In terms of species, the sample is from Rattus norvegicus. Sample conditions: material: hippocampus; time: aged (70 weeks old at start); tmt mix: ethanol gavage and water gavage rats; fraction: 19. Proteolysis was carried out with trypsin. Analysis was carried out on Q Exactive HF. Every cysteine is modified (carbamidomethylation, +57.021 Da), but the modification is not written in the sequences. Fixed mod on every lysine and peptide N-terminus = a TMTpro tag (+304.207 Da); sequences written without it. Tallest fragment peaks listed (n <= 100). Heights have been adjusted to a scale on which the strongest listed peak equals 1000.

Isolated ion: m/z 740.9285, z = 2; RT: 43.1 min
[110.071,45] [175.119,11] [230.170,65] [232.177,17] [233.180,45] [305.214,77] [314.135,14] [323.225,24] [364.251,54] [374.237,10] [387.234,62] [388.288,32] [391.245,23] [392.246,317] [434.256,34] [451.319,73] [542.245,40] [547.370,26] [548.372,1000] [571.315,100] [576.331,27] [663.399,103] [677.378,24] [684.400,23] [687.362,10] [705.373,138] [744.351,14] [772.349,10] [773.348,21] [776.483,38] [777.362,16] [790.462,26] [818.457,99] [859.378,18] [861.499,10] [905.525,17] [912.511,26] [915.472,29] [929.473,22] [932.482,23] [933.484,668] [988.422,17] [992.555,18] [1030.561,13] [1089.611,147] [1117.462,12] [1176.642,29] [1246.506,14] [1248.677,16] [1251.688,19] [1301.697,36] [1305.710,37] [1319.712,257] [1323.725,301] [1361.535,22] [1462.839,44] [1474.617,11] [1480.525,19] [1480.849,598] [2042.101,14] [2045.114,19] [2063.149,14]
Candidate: SPSEIDPK 99%
Modifications: only the fixed ones
Formula: C53[13C]14H111N11[15N]4O21
Calculated mass: 1479.8430 Da
Precursor mass error: -0.4 ppm
Bonds covered: 7 of 7
Residues whose order the peaks leave open: none
Fragment matches: 305.21 tag ion, 314.14 int(PSE), 364.25 a1, 392.25 b1, 451.32 y1, 542.25 int(PSEID), 548.37 y2, 576.33 b3, 663.40 y3, 677.38 a4, 687.36 b4-H2O, 705.37 b4, 776.48 y4, 790.46 a5, 818.46 b5, 905.53 y5, 915.47 b6-H2O, 933.48 b6, 992.56 y6, 1089.61 y7, 1480.85 precursor